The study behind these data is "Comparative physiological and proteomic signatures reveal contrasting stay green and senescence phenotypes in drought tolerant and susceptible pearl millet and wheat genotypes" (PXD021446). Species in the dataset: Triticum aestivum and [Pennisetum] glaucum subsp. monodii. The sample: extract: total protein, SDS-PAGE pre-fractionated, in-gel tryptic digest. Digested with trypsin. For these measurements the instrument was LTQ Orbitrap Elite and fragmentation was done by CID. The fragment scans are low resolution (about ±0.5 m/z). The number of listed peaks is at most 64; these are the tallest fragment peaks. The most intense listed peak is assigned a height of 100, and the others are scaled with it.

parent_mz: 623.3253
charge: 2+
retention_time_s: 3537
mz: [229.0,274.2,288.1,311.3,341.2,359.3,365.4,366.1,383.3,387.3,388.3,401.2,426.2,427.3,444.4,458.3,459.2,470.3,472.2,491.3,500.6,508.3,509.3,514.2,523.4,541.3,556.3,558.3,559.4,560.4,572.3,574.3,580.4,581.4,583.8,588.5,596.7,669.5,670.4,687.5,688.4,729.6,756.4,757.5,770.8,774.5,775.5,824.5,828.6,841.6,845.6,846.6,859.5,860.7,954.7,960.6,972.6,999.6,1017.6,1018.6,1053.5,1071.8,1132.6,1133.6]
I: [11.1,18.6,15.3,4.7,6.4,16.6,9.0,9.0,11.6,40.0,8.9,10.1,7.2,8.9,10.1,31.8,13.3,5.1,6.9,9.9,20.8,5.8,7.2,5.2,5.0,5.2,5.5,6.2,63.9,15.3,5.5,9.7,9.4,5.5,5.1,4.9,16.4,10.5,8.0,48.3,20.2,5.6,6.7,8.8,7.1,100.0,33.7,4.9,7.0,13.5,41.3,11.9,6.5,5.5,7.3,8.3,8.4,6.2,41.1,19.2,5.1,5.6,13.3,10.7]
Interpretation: IDGDASQTAIVR - 60%; else IDGDASQTALVR - 40%
Observed mass: 1244.636 Da
Identified fragments (top candidate): 274.2 (y2) | 383.3 (b4-H2O) | 387.3 (y3) | 388.3 (y3 13C) | 401.2 (b4) | 458.3 (y4) | 459.2 (y4 13C) | 472.2 (b5) | 509.3 (y10(2+)) | 559.4 (y5) | 560.4 (y5 13C) | 669.5 (y6-H2O or b7-H2O) | 687.5 (y6) | 688.4 (y6 13C) | 756.4 (y7-H2O) | 757.5 (y7-NH3) | 774.5 (y7) | 775.5 (y7 13C) | 828.6 (y8-NH3) | 845.6 (y8) | 846.6 (y8 13C) | 859.5 (b9) | 954.7 (b10-H2O) | 960.6 (y9) | 972.6 (b10) | 999.6 (y10-H2O) | 1017.6 (y10) | 1018.6 (y10 13C) | 1053.5 (b11-H2O) | 1132.6 (y11) | 1133.6 (y11 13C)